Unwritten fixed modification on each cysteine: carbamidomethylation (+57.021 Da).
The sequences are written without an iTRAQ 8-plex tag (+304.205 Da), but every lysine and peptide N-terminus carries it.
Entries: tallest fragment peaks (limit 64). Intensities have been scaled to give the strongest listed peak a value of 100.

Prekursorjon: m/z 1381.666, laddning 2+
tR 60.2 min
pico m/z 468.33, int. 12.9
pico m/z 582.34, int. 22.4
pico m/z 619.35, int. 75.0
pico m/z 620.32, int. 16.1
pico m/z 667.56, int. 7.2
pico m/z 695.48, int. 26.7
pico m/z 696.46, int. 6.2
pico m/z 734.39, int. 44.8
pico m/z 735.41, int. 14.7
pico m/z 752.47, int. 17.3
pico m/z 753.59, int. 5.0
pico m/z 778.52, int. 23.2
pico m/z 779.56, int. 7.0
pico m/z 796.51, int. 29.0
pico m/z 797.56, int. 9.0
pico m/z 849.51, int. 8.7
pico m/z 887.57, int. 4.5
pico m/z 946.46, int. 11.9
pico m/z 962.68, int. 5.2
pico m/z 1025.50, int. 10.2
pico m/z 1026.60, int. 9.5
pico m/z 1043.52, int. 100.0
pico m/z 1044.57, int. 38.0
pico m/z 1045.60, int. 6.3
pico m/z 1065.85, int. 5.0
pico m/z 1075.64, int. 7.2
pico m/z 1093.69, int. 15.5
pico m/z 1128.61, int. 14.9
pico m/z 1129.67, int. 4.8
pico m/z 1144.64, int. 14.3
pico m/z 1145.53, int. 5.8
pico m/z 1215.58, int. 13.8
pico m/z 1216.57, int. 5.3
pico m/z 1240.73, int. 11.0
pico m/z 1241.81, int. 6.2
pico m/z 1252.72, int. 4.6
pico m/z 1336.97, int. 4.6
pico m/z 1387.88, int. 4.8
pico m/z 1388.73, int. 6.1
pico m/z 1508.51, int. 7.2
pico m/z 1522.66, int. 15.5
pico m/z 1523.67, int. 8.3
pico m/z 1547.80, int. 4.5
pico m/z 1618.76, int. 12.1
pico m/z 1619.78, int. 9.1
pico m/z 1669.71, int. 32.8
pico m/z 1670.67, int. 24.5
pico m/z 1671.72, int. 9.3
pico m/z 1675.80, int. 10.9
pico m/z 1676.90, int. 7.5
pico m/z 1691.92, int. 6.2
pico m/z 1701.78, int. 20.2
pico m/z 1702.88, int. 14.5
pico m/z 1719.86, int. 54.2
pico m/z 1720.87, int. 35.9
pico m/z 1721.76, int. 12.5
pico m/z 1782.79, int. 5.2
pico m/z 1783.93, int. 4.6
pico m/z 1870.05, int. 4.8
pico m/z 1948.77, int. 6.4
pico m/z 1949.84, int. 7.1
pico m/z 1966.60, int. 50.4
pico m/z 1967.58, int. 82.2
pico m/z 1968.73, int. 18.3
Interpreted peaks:
468.33,b1
582.34,b2
619.35,y5
620.32,y5 13C
667.56,a3
695.48,b3
696.46,b3 13C
734.39,y6
735.41,y6 13C
778.52,b4-H2O
796.51,b4
797.56,b4 13C
849.51,y7
946.46,y8
962.68,b6-H2O
1025.50,y9-H2O or y18-H2O 2+
1043.52,y9
1044.57,y9 13C
1075.64,b7-H2O
1093.69,b7
1144.64,y10
1145.53,y10 13C
1215.58,y11
1216.57,y11 13C
1240.73,b8
1241.81,b8 13C
1387.88,b9
1522.66,y13
1523.67,y13 13C
1547.80,b10
1618.76,b11
1619.78,b11 13C
1669.71,y14
1670.67,y14 13C
1691.92,a12
1719.86,b12
1720.87,b12 13C
1782.79,y15
1783.93,y15 13C
1870.05,y16
1948.77,y17-H2O
Best candidate: YNLTPSIFFCATPPDDGNLCR 99%
Elemental formula: C115[13C]7H184N31[15N]O37S2; Theoretical neutral mass: 2761.3147 Da; Matched intensity: 70%; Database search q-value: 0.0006; Protein match: Sorbitol dehydrogenase (Sord, P27867); Position in protein: 111-131; Observed mass: 2761.317 Da

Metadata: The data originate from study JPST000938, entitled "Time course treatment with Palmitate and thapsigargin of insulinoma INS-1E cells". Species of origin: Rattus rattus. Proteolysis was carried out with trypsin. Spectra from LTQ Orbitrap Velos, fragmentation method CID. The fragment scans are low resolution (about ±0.5 m/z).